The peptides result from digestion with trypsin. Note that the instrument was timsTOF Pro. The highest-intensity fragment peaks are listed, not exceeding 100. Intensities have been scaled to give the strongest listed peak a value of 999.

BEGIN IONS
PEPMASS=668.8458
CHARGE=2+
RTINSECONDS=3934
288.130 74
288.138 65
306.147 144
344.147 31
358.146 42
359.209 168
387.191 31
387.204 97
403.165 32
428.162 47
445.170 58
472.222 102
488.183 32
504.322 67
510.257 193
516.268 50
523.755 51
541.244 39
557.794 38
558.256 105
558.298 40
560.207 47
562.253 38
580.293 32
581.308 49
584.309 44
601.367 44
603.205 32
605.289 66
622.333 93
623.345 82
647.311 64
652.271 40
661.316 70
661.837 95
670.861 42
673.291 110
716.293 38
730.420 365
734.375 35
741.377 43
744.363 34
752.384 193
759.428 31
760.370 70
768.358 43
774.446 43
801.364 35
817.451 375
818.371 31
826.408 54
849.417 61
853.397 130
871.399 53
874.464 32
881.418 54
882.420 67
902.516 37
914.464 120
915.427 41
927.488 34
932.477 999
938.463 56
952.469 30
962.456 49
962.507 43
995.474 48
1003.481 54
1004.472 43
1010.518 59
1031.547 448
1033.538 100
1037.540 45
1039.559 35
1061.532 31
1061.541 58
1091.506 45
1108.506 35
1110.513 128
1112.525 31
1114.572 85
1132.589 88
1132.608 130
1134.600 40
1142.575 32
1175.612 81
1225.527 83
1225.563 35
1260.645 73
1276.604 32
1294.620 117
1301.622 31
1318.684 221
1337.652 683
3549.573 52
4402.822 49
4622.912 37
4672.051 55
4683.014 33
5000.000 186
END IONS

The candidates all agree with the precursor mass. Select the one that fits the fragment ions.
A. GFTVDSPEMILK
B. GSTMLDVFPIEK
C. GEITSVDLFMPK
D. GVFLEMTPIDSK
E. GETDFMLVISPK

Answer: A
For the b and y ions, the match counts are 7 for A, 1 for B, 1 for C, 1 for D and 0 for E.

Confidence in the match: 99%
Labelled peaks: 288.138: b3-18, 306.147: b3, 358.146: int. PEM, 387.204: b4-18, 504.322: y4, 557.794: y10-18^2, 558.298: y10-18^2 13C, 584.309: int. PEMIL, 730.420: y6, 817.451: y7, 914.464: y8-18, 932.477: y8, 1031.547: y9, 1114.572: y10-18, 1132.589: y10